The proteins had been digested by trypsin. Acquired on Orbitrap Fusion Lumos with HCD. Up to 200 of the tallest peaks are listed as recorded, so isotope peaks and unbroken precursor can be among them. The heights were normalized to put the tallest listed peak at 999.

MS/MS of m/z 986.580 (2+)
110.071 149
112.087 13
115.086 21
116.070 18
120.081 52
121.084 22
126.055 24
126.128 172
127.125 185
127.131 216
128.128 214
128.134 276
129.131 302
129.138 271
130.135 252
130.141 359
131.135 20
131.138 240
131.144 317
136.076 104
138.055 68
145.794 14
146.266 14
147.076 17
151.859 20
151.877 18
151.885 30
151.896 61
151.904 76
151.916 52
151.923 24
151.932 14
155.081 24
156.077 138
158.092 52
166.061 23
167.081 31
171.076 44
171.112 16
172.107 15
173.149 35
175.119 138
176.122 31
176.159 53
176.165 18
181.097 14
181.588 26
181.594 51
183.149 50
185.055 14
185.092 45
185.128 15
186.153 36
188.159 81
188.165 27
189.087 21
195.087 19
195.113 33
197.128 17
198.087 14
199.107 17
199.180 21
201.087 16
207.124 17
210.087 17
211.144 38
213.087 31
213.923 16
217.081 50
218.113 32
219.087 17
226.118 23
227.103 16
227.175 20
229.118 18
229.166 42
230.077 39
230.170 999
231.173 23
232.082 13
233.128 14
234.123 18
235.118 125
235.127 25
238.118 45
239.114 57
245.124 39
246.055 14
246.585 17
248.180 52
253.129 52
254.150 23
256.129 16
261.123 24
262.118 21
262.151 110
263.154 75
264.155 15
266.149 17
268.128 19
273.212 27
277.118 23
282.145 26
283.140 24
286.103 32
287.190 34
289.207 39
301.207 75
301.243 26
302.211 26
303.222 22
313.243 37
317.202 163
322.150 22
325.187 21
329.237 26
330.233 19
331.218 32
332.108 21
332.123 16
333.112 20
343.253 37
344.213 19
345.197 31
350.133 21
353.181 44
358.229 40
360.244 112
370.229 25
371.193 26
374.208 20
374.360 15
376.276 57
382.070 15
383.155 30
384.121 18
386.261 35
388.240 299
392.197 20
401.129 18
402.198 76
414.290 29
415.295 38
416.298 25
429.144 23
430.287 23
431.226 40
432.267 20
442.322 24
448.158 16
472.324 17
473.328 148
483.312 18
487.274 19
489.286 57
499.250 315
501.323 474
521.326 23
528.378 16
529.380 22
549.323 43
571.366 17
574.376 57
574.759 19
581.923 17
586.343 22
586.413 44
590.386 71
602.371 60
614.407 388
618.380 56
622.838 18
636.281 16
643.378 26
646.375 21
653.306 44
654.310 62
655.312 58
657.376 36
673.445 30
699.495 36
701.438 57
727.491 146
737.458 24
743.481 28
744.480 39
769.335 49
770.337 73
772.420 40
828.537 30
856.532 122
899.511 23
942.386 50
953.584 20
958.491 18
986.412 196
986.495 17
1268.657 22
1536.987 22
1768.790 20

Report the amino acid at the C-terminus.
Glutamine, symbol Q.

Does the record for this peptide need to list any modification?
Yes: a TMT 6/10/11-plex tag on the N-terminus and a TMT 6/10/11-plex tag on K9.

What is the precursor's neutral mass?
1971.145 Da. Working: subtract the proton mass 1.00728 from the m/z, then multiply by 2.

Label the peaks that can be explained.
y1+ +Q 147.076, y2+ +A 218.113, y4+ +PS 402.198, y5+ +P 499.250, b1+ +(tmt)-S 317.202, b2+ +A 388.240, b3+ +L 501.323, b4+ +L 614.407, b5+ +L 727.491, b6+ +E 856.532, b7+ +P 953.584, b9++ +YK(tmt) 737.458, y2-NH3+ 201.087, b2-H2O+ 370.229, b3-H2O+ 483.312, a1+ 289.207, a2+ 360.244, a3+ 473.328, a4+ 586.413, a5+ 699.495, a6+ 828.537, internal PSA-H2O 238.118, internal PSA 256.129, internal PPS 282.145, internal PPSA 353.181, internal PYK(tmt) 618.380, imm. Y 136.076, cleaved tag 230.170, tag reporter 126.128, tag reporter 127.125, tag reporter 127.131, tag reporter 128.128, tag reporter 128.134, tag reporter 129.131, tag reporter 129.138, tag reporter 130.135, tag reporter 130.141, tag reporter 131.135, tag reporter 131.138, tag reporter 131.144, cleaved tag isotope 231.173

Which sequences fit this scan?
(tmt)-SALLLEPYK(tmt)PPSAQ
Conf.: 99%

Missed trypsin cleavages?
No missed cleavages.